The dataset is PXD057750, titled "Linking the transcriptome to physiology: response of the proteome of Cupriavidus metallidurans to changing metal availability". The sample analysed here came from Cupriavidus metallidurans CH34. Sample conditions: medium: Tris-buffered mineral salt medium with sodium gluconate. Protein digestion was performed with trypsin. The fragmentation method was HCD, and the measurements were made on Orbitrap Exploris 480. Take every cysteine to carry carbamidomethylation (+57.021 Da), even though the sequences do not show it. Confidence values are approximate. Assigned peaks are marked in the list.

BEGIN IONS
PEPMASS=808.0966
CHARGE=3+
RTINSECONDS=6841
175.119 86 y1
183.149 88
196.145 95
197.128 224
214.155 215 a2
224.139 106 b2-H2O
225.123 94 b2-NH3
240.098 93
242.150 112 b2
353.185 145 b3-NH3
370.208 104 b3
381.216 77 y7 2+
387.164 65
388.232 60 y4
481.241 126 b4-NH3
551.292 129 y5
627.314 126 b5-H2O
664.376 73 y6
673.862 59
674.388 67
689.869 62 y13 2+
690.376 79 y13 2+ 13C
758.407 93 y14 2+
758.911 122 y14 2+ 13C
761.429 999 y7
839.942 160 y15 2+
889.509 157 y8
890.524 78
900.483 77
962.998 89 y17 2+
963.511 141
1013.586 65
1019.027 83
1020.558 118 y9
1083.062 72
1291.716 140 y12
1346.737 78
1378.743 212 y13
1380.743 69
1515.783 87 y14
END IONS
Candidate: QLQQFVYHSGTLMKPIYAAAR
Probability: 99%
Mods: none | Mass error: +2.2 ppm | Share of listed intensity explained: 74% | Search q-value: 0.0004 | Source protein: Fused malic enzyme oxidoreductase phosphotransacetylase (maeB1, Q1LIV8) | Residues: 521-541 | Cleavage: one end was not made by the enzyme | Residues whose order the peaks leave open: Q1-L2, F5-V6, G10-L12